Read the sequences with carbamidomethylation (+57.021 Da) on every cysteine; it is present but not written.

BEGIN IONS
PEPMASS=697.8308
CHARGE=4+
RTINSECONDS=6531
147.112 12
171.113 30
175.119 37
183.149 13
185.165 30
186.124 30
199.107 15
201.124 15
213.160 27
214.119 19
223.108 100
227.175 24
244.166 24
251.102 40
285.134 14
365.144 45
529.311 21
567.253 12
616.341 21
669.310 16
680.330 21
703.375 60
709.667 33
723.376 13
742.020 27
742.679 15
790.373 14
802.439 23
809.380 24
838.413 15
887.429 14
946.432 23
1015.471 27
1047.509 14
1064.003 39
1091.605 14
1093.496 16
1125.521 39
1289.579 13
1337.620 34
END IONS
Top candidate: SYNVTPPPIEESHPFFHEIYNDR
Probability: 0.99
Molecular formula: C128H178N32O39
Monoisotopic mass: 2787.2929 Da
Precursor mass error: +0.4 ppm
Bonds covered: 12 of 22
Protein's organism: Rattus norvegicus
Measured neutral mass: 2787.294 Da
Order not fixed by the main ion series: S1-Y2, V4-T5, P8-H13, P14-F15, Y20-D22
Peak identities:
175.119	y1
567.253	y4
680.330	y5
809.380	y6
946.432	y7
1093.496	y8
1337.620	y10
669.310	y10^2
1015.471	y16^2
1064.003	y17^2
709.667	y17^3
742.020	y18^3
251.102	b2
365.144	b3
838.413	b8-H2O
223.108	a2
171.113	int(TP-CO)
186.124	int(NV-CO)
199.107	int(TP)
201.124	int(VT)
214.119	int(NV)
285.134	int(FH)

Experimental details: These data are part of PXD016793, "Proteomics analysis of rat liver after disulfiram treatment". Sampled organism(s): Rattus norvegicus. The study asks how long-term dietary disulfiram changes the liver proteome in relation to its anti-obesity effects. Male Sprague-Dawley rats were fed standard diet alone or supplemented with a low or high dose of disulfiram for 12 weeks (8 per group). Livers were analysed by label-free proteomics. Sample conditions: strain: Sprague-Dawley; material: liver; treatment: disulfiram; dose: 100 mg/kg body weight; medium: standard diet; time: 12 weeks. Proteolytic enzyme: trypsin. Fragment spectra were generated by HCD and measured on Q Exactive.